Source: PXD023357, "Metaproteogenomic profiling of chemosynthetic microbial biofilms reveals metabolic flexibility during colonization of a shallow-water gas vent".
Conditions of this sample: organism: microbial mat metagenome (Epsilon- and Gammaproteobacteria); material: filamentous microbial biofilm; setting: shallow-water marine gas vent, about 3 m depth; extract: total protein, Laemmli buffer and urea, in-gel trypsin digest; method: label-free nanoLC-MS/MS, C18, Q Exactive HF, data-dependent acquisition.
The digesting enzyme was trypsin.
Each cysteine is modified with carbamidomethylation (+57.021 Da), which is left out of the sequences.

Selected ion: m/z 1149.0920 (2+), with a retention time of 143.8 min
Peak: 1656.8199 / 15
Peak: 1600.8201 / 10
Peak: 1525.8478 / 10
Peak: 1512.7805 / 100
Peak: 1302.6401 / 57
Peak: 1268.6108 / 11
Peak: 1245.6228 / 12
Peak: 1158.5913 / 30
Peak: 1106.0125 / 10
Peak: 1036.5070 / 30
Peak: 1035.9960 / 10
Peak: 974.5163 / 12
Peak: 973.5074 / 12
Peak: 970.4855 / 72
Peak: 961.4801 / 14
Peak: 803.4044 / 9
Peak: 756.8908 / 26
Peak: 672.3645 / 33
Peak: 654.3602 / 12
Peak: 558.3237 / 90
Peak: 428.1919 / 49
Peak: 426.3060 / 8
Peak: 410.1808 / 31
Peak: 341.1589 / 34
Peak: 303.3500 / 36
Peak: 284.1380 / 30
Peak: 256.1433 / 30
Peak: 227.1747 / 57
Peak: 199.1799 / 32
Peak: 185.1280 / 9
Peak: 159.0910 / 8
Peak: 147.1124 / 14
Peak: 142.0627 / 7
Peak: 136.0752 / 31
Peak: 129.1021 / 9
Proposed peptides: {"ILMPWGSPIGSGQGLMNPSNLK": "secure"}
PTMs: none; Elemental formula: C102H165N27O29S2; Calculated mass: 2296.1708 Da; Precursor mass error: -0.6 ppm; Explained intensity: 80%; Cleavages seen: 12 of 21; Order not fixed by the main ion series: P4-W5, G6-S7, P8-I9, G12-Q13, G14-L15, P18-L21
Fragment ions: 129.10 = y1-H2O | 147.11 = y1 | 159.09 = Imm-W | 199.18 = a2 | 227.17 = b2 | 256.14 = internal PW-CO | 284.14 = internal PW | 341.16 = internal PWG | 428.19 = internal PWGS | 558.32 = y5 | 654.36 = y6-H2O | 672.36 = y6 | 756.89 = y15 2+ | 803.40 = y7 | 961.48 = y19-H2O 2+ | 970.49 = y19 2+ | 973.51 = y9 | 974.52 = y9 isotope | 1036.00 = y20 2+ | 1158.59 = y11 | 1245.62 = y12 | 1302.64 = y13 | 1512.78 = y15 | 1656.82 = y17